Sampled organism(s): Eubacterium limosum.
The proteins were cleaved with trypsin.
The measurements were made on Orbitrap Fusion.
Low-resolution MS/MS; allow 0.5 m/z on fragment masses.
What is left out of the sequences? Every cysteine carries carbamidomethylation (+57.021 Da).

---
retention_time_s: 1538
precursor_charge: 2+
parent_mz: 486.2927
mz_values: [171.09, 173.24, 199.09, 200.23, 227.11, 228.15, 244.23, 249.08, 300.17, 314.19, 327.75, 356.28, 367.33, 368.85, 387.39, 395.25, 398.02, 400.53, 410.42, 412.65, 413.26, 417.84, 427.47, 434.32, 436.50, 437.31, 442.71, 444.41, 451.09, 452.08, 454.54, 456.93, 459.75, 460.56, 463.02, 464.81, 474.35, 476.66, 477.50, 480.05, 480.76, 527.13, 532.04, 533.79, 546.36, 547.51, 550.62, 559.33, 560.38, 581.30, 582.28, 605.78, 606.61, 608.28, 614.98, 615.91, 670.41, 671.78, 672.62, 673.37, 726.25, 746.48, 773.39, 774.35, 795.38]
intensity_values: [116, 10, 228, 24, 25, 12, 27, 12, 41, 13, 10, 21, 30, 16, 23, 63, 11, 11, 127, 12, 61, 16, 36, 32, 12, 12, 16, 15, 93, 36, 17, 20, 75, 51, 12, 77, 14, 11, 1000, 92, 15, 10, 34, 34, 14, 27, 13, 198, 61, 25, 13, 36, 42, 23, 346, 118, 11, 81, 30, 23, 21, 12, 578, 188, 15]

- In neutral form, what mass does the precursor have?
  First m/z − 1.00728, then × 2: 970.571 Da.

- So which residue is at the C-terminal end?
  Lysine, symbol K.

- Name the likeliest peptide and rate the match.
  #1 VVTIPSEVK | confident

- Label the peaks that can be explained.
  171.09	a2
199.09	b2
300.17	b3
387.39	y7 2+
395.25	b4-H2O
413.26	b4
477.50	precursor-H2O 2+
559.33	y5
560.38	y5 M+1
726.25	b7
773.39	y7
774.35	y7 M+1

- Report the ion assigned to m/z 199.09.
  Peak at m/z 199.09, assigned b2: the first 2 residues (VV), charge 1+.

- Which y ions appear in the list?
  y5 and y7.

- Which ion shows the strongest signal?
  The signal at m/z 477.50 corresponds to precursor-H2O 2+, namely the whole peptide after loss of water.